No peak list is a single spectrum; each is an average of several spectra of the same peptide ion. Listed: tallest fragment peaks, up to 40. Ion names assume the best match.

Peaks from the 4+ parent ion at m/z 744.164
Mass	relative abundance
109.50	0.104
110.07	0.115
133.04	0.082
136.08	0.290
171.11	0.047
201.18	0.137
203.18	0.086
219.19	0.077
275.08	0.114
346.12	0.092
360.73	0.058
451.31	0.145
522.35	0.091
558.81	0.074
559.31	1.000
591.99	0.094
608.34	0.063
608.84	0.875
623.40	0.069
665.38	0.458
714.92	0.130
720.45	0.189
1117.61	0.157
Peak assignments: 451.31: y1, 522.35: y2, 623.40: y3, 720.45: y4, 360.73: y4++, 1117.61: b7, 559.31: b7++, 608.84: b8++, 665.38: b9++, 714.92: b10++, 171.11: int. AV, 275.08: int. C[Carbamidomethyl]N, 346.12: int. C[Carbamidomethyl]NA, 133.04: Imm-C(cam), 136.08: Imm-Y
Matches:
1. [iTRAQ8plex]-RTETPLDVLVC[Carbamidomethyl]NAAVYFPTAK[iTRAQ8plex]: 90%
Modifications: an iTRAQ 8-plex tag on the N-terminus, carbamidomethylation on C11 and an iTRAQ 8-plex tag on K21
Intensity explained: 84%
Protein: Protochlorophyllide reductase B, chloroplastic (PORB, P21218)
Species: Arabidopsis thaliana
Order not shown by the fragments: R1-D7, C11-F17

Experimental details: organism=Arabidopsis thaliana. For these spectra the fragmentation method was HCD.